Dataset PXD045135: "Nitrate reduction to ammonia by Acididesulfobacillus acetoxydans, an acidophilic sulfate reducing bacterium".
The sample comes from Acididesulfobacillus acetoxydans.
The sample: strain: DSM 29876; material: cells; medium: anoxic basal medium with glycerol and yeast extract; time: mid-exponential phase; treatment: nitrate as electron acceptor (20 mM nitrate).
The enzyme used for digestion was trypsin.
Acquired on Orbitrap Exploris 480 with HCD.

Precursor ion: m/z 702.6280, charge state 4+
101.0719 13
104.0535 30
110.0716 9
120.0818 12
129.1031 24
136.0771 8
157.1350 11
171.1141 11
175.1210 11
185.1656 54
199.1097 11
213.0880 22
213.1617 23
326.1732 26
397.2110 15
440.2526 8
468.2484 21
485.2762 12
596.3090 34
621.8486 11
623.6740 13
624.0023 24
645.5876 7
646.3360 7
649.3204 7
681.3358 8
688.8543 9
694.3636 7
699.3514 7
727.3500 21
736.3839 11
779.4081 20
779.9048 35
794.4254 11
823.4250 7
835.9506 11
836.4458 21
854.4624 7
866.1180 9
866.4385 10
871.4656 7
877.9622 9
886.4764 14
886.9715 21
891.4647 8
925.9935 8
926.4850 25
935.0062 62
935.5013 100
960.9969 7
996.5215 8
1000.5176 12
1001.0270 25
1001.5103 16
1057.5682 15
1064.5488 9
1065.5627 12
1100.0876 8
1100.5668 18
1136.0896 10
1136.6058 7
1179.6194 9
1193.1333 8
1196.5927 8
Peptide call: VIPDLAAQMPTISNNGKTYTFELRK (0.90)
PTMs: none; Formula: C125H203N33O38S; Intensity explained: 65%; Bond coverage: 11 of 24; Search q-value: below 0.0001; From protein: Heme-binding protein A (DEACI_0294, A0A8S0W1P5); Species: Acididesulfobacillus acetoxydans; Measured neutral mass: 2806.483 Da; Residues the ladder does not order: V1-I2, P3-A7, S13-N15, G16-K17, Y19-E22, L23-K25
Ions assigned:
101.0719 13 imm(Q)
104.0535 30 imm(M)
110.0716 9 n/a
120.0818 12 imm(F)
129.1031 24 y(1)-H2O
136.0771 8 imm(Y)
157.1350 11 n/a
171.1141 11 n/a
175.1210 11 n/a
185.1656 54 a(2)
199.1097 11 n/a
213.0880 22 n/a
213.1617 23 b(2)
326.1732 26 IPD internal
397.2110 15 PDLA internal
440.2526 8 n/a
468.2484 21 PDLAA internal
485.2762 12 n/a
596.3090 34 PDLAAQ internal
621.8486 11 y(10)^2+
623.6740 13 y(16)^3+
624.0023 24 n/a
645.5876 7 n/a
646.3360 7 n/a
649.3204 7 n/a
681.3358 8 n/a
688.8543 9 n/a
694.3636 7 n/a
699.3514 7 n/a
727.3500 21 n/a
736.3839 11 n/a
779.4081 20 y(13)^2+
779.9048 35 y(13)^2+ isotope
794.4254 11 n/a
823.4250 7 n/a
835.9506 11 y(14)^2+
836.4458 21 y(14)^2+ isotope
854.4624 7 n/a
866.1180 9 n/a
866.4385 10 n/a
871.4656 7 n/a
877.9622 9 y(15)-NH3^2+
886.4764 14 y(15)^2+
886.9715 21 y(15)^2+ isotope
891.4647 8 n/a
925.9935 8 y(16)-H2O^2+
926.4850 25 b(18)^2+
935.0062 62 y(16)^2+
935.5013 100 y(16)^2+ isotope
960.9969 7 n/a
996.5215 8 n/a
1000.5176 12 y(17)^2+
1001.0270 25 y(17)^2+ isotope
1001.5103 16 n/a
1057.5682 15 y(8)
1064.5488 9 y(18)^2+
1065.5627 12 n/a
1100.0876 8 n/a
1100.5668 18 n/a
1136.0896 10 n/a
1136.6058 7 n/a
1179.6194 9 n/a
1193.1333 8 n/a
1196.5927 8 b(22)^2+